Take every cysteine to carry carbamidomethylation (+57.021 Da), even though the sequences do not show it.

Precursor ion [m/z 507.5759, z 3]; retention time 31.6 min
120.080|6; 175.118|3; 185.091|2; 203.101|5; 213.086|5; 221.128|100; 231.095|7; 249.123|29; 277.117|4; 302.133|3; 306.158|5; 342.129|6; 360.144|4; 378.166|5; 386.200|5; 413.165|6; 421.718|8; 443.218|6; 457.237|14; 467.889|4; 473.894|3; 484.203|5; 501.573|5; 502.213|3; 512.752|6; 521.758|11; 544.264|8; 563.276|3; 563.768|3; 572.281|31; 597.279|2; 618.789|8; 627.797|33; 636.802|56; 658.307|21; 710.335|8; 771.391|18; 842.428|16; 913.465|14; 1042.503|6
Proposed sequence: TFETEAALNTHMR, probability 99%
Molecular formula: C64H101N19O22S
Calculated monoisotopic mass: 1519.7089 Da
Mass error: -2.0 ppm
Intensity explained: 92%
Neutral mass: 1519.706 Da
Order not fixed by the main ion series: none
Peak identities:
y1	175.118
y2	306.158
y3	443.218
y4	544.264
y5	658.307
y6	771.391
y6++	386.200
y7	842.428
y7++	421.718
y8	913.465
y8++	457.237
y9	1042.503
y9++	521.758
y10++	572.281
y11++	636.802
y12++	710.335
y12+++	473.894
b2	249.123
b3	378.166
y9-H2O++	512.752
y10-H2O++	563.276
y10-NH3++	563.768
y11-H2O++	627.797
a2	221.128
precursor-H2O+++	501.573
internal ET-CO	203.101
internal ET-H2O	213.086
internal ET	231.095
internal FE	277.117
internal TEA	302.133
imm(F)	120.080

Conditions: Sample conditions: run type: standard. Fragmentation was done with HCD. No biological sample was used; the peptides were synthesised.